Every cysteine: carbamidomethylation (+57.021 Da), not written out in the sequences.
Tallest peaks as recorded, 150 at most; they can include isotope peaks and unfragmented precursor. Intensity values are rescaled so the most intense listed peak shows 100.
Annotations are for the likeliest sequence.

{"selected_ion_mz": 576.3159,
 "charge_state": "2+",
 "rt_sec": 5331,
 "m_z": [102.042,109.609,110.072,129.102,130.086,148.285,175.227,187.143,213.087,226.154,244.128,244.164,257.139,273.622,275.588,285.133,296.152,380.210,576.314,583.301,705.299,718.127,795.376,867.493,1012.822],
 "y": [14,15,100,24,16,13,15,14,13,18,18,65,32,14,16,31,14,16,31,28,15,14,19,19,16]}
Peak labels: H immonium = 110.07, y2+ = 244.16, a2+ = 257.14, b2+ = 285.13, prec++ = 576.31, b5+ = 583.30, y1-H2O+ = 129.10, y8+ = 867.49, b7+ = 795.38, y2-H2O+ = 226.15, b3-H2O+ = 380.21, y1-NH3+ = 130.09, internal-PD = 213.09
Ranking:
- HFLANPDLPK [90%]
Intensity explained: 70%; Backbone bonds with an ion: 4 of 9; Protein match: NADH:flavin oxidoreductase/NADH oxidase N-terminal domain-containing protein (LOC112280418, A9RBD6)

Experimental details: Material from Physcomitrium patens was analysed. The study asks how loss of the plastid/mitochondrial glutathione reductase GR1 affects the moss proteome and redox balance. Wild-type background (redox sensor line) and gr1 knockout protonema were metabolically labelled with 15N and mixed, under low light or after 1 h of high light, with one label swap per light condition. Sample details: material: protonema; treatment: low light; mixed genotypes: wild type background (plastid roGFP2 sensor line) and gr1 knockout. Protease for the digest: trypsin. Instrument: Q Exactive; fragmentation: HCD.